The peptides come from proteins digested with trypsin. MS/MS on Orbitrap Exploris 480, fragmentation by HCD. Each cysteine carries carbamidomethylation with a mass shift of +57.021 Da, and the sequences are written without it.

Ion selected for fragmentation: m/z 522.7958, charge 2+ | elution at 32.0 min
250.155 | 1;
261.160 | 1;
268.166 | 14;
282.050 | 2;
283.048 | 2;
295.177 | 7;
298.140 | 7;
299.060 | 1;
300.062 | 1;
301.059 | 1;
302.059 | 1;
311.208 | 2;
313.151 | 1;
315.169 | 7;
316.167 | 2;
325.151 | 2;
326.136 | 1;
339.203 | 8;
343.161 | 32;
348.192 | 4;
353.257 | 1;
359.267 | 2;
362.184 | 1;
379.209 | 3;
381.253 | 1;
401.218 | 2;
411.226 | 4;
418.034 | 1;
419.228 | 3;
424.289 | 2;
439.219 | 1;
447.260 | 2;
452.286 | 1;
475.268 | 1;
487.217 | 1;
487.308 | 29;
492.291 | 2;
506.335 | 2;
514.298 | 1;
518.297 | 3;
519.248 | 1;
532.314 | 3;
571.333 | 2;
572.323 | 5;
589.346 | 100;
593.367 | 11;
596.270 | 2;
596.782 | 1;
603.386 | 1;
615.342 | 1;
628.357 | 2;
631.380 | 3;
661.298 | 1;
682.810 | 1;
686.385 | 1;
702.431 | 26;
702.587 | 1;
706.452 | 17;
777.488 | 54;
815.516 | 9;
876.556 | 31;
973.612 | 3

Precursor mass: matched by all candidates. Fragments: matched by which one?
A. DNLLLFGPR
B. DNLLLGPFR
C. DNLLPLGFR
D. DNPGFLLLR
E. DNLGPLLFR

Option C, DNLLPLGFR. Tally of matched b and y ions: 5 for A, 5 for B, 7 for C, 1 for D and 3 for E.

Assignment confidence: near certain, 99%
Peak annotations: {"y3": 379.21, "y4": 492.29, "y5": 589.35, "y5++": 295.18, "y6": 702.43, "y7": 815.52, "b3": 343.16, "y3-NH3": 362.18, "y4-NH3": 475.27, "y5-NH3": 572.32, "b3-H2O": 325.15, "b3-NH3": 326.14, "b4-NH3": 439.22, "a3": 315.17, "internal-LPLG": 381.25}
Apparently also in the isolation window: APVAISFLVK [z=2] - b3 268.17, b4 339.20, y3 359.27, b5 452.29, y4 506.34, y5 593.37, b7 686.39, y6 706.45, y7 777.49, y8 876.56, y9 973.61